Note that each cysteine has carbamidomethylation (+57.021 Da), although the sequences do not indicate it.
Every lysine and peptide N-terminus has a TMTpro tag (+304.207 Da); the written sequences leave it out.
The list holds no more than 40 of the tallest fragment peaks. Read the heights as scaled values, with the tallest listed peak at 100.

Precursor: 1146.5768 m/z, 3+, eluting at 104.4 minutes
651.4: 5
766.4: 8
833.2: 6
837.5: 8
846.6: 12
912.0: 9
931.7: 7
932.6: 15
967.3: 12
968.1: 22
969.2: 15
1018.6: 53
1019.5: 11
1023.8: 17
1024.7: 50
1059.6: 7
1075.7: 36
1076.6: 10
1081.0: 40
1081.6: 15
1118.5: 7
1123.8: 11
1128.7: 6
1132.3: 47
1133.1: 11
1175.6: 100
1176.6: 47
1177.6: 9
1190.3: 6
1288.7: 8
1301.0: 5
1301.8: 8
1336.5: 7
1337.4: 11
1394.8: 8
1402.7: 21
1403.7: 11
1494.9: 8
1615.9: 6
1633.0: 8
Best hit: HLDYLIQCTNEMNVNIPQLADSLFER (90%)
Formula: C144[13C]7H238N38[15N]2O47S2
Monoisotopic mass: 3436.7080 Da
Bond coverage: 10 of 25
Organism: Homo sapiens
Precursor neutral mass: 3436.709 Da
Ions assigned: y5 (651.4) | y6 (766.4) | b4 (833.2) | y7 (837.5) | b11²⁺ (846.6) | b12²⁺ (912.0) | y8-H2O (932.6) | b14²⁺ (1018.6) | b6 (1059.6) | b15²⁺ (1075.7) | b16²⁺ (1132.3) | y10 (1175.6) | y10 M+1 (1176.6) | y20²⁺ (1190.3) | y11 (1288.7) | b19²⁺ (1301.0) | b20²⁺ (1336.5) | y12 (1402.7) | y12 M+1 (1403.7) | y14 (1615.9)

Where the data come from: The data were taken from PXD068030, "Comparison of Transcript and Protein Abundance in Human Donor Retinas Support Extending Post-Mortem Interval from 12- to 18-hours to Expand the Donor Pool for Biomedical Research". The sample is from Homo sapiens. Proteins were proteolysed with trypsin. How were the spectra acquired? On Orbitrap Eclipse, using CID. Fragment tolerance: 0.5 m/z.